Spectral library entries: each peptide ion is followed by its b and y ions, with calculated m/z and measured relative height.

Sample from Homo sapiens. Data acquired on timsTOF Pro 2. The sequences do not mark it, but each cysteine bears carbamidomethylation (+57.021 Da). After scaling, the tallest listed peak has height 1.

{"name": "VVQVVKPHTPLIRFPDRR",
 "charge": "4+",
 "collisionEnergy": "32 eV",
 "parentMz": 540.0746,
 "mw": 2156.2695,
 "peak_list": [[327.203, 0.299, "b3+"], [331.220, 0.436, "y2+"], [585.349, 1.000, "y9++"], [704.402, 0.407, "y11++"], [752.928, 0.232, "y12++"], [816.976, 0.486, "y13++"], [866.510, 0.423, "y14++"]]}

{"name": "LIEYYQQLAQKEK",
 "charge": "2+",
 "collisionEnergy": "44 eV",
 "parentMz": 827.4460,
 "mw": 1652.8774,
 "peak_list": [[227.175, 0.603, "b2+"], [276.155, 0.711, "y2+"], [356.218, 1.000, "b3+"], [404.250, 0.308, "y3+"], [519.281, 0.205, "b4+"], [532.309, 0.590, "y4+"], [603.346, 0.436, "y5+"], [682.345, 0.526, "b5+"], [716.430, 0.596, "y6+"], [810.403, 0.583, "b6+"], [844.489, 0.410, "y7+"], [938.462, 0.436, "b7+"], [972.547, 0.635, "y8+"], [1051.546, 0.372, "b8+"], [1122.583, 0.224, "b9+"], [1135.611, 0.647, "y9+"], [1250.642, 0.378, "b10+"], [1298.674, 0.058, "y10+"], [1427.717, 0.526, "y11+"], [1540.801, 0.263, "y12+"]]}

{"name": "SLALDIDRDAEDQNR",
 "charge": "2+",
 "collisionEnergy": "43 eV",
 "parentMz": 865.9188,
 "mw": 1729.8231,
 "peak_list": [[417.220, 0.929, "y3+"], [532.247, 0.909, "y4+"], [732.327, 0.475, "y6+"], [884.484, 1.000, "b8+"], [999.511, 0.505, "b9+"], [1003.455, 0.394, "y8+"], [1199.590, 0.758, "b11+"], [1314.617, 0.303, "b12+"], [1442.676, 0.344, "b13+"]]}

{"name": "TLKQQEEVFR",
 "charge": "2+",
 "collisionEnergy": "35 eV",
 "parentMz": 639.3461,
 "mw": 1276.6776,
 "peak_list": [[421.256, 0.578, "y3+"], [471.293, 1.000, "b4+"], [550.298, 0.978, "y4+"], [599.351, 0.689, "b5+"], [679.341, 0.922, "y5+"], [807.400, 0.500, "y6+"], [935.458, 0.100, "y7+"], [1063.553, 0.622, "y8+"]]}

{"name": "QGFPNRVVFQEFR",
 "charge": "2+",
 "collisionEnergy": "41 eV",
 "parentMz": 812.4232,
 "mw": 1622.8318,
 "peak_list": [[322.187, 1.000, "y2+"], [451.230, 0.445, "y3+"], [544.251, 0.750, "b5+"], [726.357, 0.352, "y5+"], [799.421, 0.523, "b7+"], [825.425, 0.555, "y6+"], [898.489, 0.578, "b8+"], [1045.558, 0.141, "b9+"], [1173.616, 0.633, "b10+"], [1302.659, 0.578, "b11+"], [1449.727, 0.578, "b12+"]]}

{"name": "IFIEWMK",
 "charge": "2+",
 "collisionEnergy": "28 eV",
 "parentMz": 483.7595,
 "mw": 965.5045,
 "peak_list": [[464.233, 0.374, "y3+"], [593.275, 0.387, "y4+"], [706.359, 1.000, "y5+"], [820.406, 0.387, "b6+"], [853.428, 0.348, "y6+"]]}